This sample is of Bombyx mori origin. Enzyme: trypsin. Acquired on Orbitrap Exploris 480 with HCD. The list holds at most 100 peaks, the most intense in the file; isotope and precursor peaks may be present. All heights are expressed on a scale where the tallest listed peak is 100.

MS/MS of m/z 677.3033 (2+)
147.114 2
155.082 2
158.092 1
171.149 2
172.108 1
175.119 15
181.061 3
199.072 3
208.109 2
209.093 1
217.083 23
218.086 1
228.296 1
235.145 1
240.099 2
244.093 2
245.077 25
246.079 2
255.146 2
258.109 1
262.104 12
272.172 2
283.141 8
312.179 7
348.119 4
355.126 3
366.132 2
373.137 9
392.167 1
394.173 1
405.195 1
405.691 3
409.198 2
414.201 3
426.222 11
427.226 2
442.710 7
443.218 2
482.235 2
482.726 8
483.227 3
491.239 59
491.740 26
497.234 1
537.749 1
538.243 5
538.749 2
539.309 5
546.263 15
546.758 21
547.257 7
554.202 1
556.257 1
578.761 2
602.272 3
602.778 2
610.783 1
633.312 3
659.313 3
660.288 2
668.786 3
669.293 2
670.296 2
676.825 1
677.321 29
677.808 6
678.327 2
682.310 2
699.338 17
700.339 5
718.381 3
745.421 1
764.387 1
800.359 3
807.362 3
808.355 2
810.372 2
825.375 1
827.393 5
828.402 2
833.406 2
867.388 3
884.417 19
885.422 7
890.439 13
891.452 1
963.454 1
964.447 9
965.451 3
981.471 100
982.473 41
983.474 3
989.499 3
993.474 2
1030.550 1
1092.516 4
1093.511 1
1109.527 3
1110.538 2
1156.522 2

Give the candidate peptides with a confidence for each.
DEQPGQC[+57.0215]INHR
Certainty: 99%

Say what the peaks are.
mz,ion
155.082,int(PG)
158.092,y1-NH3
175.119,y1
217.083,a2
218.086,a2 isotope
240.099,int(EQ-H2O)
245.077,b2
246.079,b2 isotope
258.109,int(EQ)
283.141,int(QPG)
312.179,y2
355.126,b3-H2O
373.137,b3
405.691,y6-NH3++
409.198,y3-NH3
414.201,y6++
426.222,y3
427.226,y3 isotope
442.710,y7++
482.726,y8-NH3++
483.227,y8-NH3++ isotope
491.239,y8++
491.740,y8++ isotope
539.309,y4
546.758,y9-NH3++
547.257,y9-NH3++ isotope
556.257,int(PGQC[+57.0215]I)
610.783,y10-H2O++
668.786,prec-NH3++
669.293,prec-NH3++ isotope
670.296,int(PGQC[+57.0215]IN)
682.310,y5-NH3
699.338,y5
700.339,y5 isotope
810.372,y6-NH3
827.393,y6
828.402,y6 isotope
867.388,y7-NH3
884.417,y7
885.422,y7 isotope
964.447,y8-NH3
965.451,y8-NH3 isotope
981.471,y8
982.473,y8 isotope
983.474,y8 2nd isotope
1109.527,y9
1110.538,y9 isotope

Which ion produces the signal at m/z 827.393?
At m/z 827.393 the ion is y6, which denotes the last 6 residues (QCINHR), charge 1+.

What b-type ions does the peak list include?
b2 and b3.